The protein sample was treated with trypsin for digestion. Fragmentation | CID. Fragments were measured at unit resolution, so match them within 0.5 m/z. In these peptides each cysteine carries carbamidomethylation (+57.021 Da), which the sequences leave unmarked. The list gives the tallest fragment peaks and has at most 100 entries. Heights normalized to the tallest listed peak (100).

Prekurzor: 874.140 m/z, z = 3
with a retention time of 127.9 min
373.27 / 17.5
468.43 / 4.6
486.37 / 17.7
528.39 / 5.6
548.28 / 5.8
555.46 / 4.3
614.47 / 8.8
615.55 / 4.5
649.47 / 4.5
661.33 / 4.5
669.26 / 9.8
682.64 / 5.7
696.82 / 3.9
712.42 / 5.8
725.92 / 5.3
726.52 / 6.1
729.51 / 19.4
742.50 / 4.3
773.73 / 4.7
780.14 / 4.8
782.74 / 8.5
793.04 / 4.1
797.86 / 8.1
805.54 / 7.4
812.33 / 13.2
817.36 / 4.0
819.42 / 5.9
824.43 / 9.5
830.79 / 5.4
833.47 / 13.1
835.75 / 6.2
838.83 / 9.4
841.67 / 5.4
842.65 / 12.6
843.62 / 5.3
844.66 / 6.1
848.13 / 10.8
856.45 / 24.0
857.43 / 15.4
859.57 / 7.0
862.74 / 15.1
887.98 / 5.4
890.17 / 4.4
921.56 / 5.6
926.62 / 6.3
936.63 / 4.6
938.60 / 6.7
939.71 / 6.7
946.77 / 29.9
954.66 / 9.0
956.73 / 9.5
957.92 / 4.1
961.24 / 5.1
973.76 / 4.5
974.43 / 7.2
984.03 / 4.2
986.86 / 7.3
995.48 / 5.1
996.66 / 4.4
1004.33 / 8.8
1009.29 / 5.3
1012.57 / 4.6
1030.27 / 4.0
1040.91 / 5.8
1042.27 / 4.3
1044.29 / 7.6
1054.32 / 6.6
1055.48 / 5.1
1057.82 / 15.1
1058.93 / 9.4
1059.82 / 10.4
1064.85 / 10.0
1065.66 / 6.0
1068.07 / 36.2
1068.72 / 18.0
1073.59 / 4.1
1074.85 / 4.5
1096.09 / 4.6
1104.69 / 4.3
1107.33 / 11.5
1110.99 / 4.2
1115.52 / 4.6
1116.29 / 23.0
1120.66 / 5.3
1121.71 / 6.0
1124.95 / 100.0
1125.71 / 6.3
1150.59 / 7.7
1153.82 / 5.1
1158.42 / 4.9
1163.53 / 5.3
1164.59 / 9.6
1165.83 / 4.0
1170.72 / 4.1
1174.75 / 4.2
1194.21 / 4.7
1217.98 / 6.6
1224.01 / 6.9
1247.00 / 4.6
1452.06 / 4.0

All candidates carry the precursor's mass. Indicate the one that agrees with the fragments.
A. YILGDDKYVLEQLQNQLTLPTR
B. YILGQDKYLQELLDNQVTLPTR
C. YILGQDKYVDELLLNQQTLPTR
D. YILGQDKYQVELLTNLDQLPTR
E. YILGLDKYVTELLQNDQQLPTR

The answer is D. How many b and y ions match? 9 for A, 7 for B, 8 for C, 19 for D and 13 for E.

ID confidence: firm
Annotation: 373.27 is y3 | 468.43 is y4-18 | 486.37 is y4 | 614.47 is y5 | 615.55 is y5 13C | 729.51 is y6 | 782.74 is b13^2 | 842.65 is y7 | 843.62 is y7 13C | 890.17 is b15^2 | 946.77 is b16^2 | 956.73 is y8 | 957.92 is y8 13C | 1004.33 is b17^2 | 1057.82 is y9 | 1058.93 is y9 13C | 1068.07 is b18^2 | 1107.33 is y19-18^2 | 1124.95 is b19^2 | 1170.72 is y10